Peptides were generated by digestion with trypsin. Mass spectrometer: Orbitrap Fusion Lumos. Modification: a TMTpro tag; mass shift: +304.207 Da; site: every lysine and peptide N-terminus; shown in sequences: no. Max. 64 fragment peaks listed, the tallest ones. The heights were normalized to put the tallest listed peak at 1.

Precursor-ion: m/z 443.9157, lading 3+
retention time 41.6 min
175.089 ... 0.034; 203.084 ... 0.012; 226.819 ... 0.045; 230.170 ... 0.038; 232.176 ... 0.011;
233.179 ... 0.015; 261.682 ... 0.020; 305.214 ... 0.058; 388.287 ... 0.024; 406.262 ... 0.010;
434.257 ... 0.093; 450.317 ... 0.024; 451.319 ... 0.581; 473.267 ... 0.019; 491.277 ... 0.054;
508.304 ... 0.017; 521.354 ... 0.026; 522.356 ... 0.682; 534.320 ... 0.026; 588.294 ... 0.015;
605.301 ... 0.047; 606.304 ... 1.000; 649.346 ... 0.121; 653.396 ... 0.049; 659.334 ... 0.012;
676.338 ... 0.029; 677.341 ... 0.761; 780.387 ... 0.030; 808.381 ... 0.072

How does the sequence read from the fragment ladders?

The precursor at m/z 443.9157, charge 3+, has a neutral mass of 1328.725 Da.

y-ion ladder, read starting at the C-terminus, from H2O plus a proton (19.018):
y1 451.319: +432.301 = K(+304.21)
y2 522.356: +71.037 = A
y3 653.396: +131.040 = M
From: last y ion; to: whole peptide (MH+); difference: 676.34 = residues not identified by this step

From the N-terminus, the b series, with one proton (1.007) as its origin:
b1 434.257: +433.250 = E with the terminal +304.21
b2 491.277: +57.020 = G
b3 606.304: +115.027 = D
b4 677.341: +71.037 = A
b5 808.381: +131.040 = M
From the last b ion to the whole peptide (MH+, less water): 503.34 = maybe A + K(+304.21); order not shown

Record: peptide EGDAMAK, matched; mass 1328.726 Da, calculated.

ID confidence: firm, 99%
Ions assigned:
y1 451.319
y2 522.356
y2^2 261.682
y3 653.396
b1 434.257
b2 491.277
b3 606.304
b4 677.341
b5 808.381
b2-18 473.267
b3-18 588.294
b4-18 659.334
a1 406.262
a4 649.346
a5 780.387
AM-28 internal 175.089
AM internal 203.084
tag ion 305.214